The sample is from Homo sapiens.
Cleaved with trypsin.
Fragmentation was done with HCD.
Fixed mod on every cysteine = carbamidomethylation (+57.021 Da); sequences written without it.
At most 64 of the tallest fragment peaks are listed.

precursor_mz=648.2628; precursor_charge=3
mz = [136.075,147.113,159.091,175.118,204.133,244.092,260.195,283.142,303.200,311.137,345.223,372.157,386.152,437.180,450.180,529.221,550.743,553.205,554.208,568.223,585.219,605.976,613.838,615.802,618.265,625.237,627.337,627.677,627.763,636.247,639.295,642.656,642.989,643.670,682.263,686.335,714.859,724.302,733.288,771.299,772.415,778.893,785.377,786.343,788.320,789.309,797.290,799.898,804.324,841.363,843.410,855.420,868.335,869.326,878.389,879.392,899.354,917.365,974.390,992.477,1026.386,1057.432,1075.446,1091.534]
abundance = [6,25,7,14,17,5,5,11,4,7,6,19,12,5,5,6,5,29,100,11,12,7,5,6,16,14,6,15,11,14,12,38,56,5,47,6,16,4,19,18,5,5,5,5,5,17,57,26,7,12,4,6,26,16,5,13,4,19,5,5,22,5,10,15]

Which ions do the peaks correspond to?
175.118 y1; 437.180 y3; 568.223 y4; 625.237 y5; 682.263 y6; 797.290 y7; 868.335 y8; 1026.386 y10; 789.309 b6; 917.365 b7; 974.390 b8; 1075.446 b9; 618.265 y6-CH4SO; 733.288 y7-CH4SO; 804.324 y8-CH4SO; 585.219 b5-H2O; 771.299 b6-H2O; 386.152 b6-H2O(2+); 899.354 b7-H2O; 450.180 b7-H2O(2+); 1057.432 b9-H2O; 529.221 b9-H2O(2+); 244.092 internal ADG; 159.091 immonium W

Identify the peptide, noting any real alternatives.
EDDRSWQGTADGGMM[Oxidation]DR (very likely, 90%) or EDDRSWQGTADGGM[Oxidation]MDR (long shot, 5%)

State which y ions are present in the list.
y1, y3, y4, y5, y6, y7, y8 and y10.